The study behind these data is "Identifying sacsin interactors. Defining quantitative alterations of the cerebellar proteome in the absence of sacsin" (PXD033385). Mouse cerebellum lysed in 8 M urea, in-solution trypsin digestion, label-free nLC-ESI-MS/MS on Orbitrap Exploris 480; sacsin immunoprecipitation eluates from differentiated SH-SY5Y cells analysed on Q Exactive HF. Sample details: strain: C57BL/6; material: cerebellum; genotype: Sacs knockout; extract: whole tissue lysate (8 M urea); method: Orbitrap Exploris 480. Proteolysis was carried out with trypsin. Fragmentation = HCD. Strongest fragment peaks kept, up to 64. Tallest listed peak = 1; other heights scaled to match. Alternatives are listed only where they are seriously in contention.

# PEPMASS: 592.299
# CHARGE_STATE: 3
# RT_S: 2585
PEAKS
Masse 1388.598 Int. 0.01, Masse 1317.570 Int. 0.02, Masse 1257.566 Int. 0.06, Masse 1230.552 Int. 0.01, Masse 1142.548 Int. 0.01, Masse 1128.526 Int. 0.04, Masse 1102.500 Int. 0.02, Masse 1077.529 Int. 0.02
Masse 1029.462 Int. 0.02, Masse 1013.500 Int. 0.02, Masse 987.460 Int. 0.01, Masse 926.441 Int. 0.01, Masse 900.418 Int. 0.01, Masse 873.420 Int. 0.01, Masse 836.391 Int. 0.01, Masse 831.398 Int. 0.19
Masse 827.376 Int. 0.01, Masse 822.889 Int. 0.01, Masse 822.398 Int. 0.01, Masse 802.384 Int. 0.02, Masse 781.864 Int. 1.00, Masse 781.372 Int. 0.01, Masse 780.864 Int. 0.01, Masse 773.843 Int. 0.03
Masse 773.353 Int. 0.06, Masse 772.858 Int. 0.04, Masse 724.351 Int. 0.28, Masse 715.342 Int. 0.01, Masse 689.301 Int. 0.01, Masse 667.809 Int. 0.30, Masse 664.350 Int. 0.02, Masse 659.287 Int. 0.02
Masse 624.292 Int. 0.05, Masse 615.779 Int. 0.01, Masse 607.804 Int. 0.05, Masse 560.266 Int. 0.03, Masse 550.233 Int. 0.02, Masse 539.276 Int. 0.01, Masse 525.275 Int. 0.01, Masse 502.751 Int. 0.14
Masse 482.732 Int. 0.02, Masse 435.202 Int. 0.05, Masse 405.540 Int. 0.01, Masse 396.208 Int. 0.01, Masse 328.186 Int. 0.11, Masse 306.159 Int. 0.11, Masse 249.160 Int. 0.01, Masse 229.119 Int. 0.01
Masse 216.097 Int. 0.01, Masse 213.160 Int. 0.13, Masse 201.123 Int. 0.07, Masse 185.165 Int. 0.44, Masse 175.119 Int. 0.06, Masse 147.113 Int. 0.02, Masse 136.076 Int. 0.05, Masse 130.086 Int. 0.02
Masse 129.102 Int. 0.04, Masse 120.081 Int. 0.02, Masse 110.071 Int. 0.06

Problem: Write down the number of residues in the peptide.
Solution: Length: 15 residues.

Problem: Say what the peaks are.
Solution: 175.12 -> y1; 185.17 -> a2; 201.12 -> internal-IS; 213.16 -> b2; 216.10 -> internal-SQ; 229.12 -> internal-DI; 306.16 -> y2; 328.19 -> b3; 435.20 -> y3; 502.75 -> y8++; 550.23 -> y4; 560.27 -> y9++; 615.78 -> y10-NH3++; 624.29 -> y10++; 667.81 -> y11++; 689.30 -> y5-NH3; 715.34 -> y12-H2O++; 724.35 -> y12++; 772.86 -> y13-H2O++; 773.35 -> y13-NH3++; 781.86 -> y13++; 802.38 -> y6-NH3; 822.40 -> y14-H2O++; 822.89 -> y14-NH3++; 831.40 -> y14++; 873.42 -> y7-NH3; 987.46 -> y8-NH3; 1102.50 -> y9-NH3; 1230.55 -> y10-NH3

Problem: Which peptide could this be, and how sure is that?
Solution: LVDISQDNALRDEMR
Probability: 99%
Other contenders: -

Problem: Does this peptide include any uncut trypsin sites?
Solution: 1, namely after R11.